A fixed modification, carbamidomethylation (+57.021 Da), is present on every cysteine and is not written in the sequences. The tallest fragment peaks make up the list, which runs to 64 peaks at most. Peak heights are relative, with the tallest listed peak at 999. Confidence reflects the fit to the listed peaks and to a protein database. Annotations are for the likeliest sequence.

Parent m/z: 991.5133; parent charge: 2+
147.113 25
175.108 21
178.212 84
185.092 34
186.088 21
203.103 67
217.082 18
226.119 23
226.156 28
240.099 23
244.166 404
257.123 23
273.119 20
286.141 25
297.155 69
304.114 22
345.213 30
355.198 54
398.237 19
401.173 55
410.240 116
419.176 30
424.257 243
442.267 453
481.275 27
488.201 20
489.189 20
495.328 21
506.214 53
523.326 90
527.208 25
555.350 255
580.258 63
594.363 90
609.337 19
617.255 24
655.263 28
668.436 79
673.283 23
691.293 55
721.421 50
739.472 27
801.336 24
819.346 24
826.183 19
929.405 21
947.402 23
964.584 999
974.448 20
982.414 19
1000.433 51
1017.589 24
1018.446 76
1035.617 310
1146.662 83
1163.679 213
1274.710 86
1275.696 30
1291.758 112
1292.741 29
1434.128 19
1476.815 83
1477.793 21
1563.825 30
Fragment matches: 147.113 y1 +K; 244.166 y2 +P; 345.213 y3 +T; 442.267 y4 +P; 555.350 y5 +L; 668.436 y6 +L; 739.472 y7 +A; 964.584 y9 +PQ; 1035.617 y10 +A; 1163.679 y11 +Q; 1476.815 y14 +GQQ; 203.103 b2 +TT; 419.176 b4 +TD; 506.214 b5 +S; 691.293 b7 +GQ; 819.346 b8 +Q; 947.402 b9 +Q; 1018.446 b10 +A; 226.156 y2-H2O; 424.257 y4-H2O; 1146.662 y11-NH3; 1274.710 y12-NH3; 185.092 b2-H2O; 286.141 b3-H2O; 401.173 b4-H2O; 488.201 b5-H2O; 673.283 b7-H2O; 801.336 b8-H2O; 929.405 b9-H2O; 1000.433 b10-H2O; 175.108 a2; 186.088 int(GQ); 217.082 int(TD); 226.119 int(PQ); 257.123 int(QQ); 273.119 int(SGQ); 297.155 int(QAP); 304.114 int(TDS); 410.240 int(PQAL); 523.326 int(PQALL)
Leading candidate: TTTDSGQQQAPQALLPTPK (99%)
Calculated mass: 1981.0116 Da; Precursor mass error: +0.2 ppm; Backbone bonds with an ion: 14 of 18; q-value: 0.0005; Precursor neutral mass: 1981.012 Da

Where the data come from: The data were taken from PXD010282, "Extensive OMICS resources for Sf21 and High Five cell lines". The study covers Spodoptera frugiperda and Trichoplusia ni. Conditions of this sample: strain: High Five; material: cells; extract: tryptic peptides, high pH reversed-phase prefractionated; method: MaxQuant Andromeda peak list, HCD FTMS. Cleaved with trypsin. These are deconvoluted peaks, so an ion of higher charge, the precursor included, can appear at its 1+ m/z.